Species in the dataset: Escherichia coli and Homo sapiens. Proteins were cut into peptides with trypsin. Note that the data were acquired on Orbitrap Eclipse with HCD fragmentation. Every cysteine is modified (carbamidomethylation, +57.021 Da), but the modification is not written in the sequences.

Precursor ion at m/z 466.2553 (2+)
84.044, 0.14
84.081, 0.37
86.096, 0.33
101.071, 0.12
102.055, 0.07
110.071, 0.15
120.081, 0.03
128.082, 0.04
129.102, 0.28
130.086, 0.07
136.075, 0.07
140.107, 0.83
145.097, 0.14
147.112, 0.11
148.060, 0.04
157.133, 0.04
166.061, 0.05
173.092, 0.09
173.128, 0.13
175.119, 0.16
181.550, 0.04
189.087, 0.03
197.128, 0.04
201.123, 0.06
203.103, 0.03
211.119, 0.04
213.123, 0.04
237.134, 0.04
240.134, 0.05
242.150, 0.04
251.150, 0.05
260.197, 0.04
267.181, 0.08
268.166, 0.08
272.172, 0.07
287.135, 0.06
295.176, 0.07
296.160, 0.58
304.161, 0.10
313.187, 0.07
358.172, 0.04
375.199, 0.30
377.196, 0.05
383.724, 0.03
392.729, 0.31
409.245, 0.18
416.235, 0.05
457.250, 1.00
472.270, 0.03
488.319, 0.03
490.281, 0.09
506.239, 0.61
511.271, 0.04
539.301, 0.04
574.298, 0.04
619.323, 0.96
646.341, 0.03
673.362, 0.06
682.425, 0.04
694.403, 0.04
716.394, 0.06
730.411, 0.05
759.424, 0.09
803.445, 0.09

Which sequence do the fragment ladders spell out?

The uncharged mass of the precursor at m/z 466.2553 (2+) is 930.496 Da.

In the y series, reading runs from the C-terminus and begins at water plus a proton (19.018):
y1 148.060: +129.042 = E
y2 304.161: +156.101 = R
y3 375.199: +71.038 = A
y4 506.239: +131.040 = M
y5 619.323: +113.084 = L/I
y 803.445: +184.122 = a gap that may be A + L/I (this step gives no order)
The last y ion falls 128.06 short of MH+, which corresponds to Q

That gives Q{184.122}LMARE; these steps do not settle the rest. L stands for leucine or isoleucine, which have the same mass.

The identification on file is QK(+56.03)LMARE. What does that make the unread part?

184.122 Da is K(+56.03), whose residues add up to 184.121.
Calculated mass 930.496 Da; observed 930.496 Da.

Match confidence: probable
Ions assigned:
ion	m/z
Imm-E-H2O	84.044
Imm-L/I	86.096
a1+	101.071
Imm-E	102.055
y1+	148.060
y2-NH3+	287.135
b2-H2O+	295.176
b2-NH3+	296.160
y2+	304.161
b2+	313.187
y3-NH3+	358.172
y3+	375.199
b6-H2O++	383.724
b6++	392.729
b3-NH3+	409.245
precursor-H2O++	457.250
internal-LMAR	472.270
y4+	506.239
b4-H2O+	539.301
y5+	619.323
y6+	803.445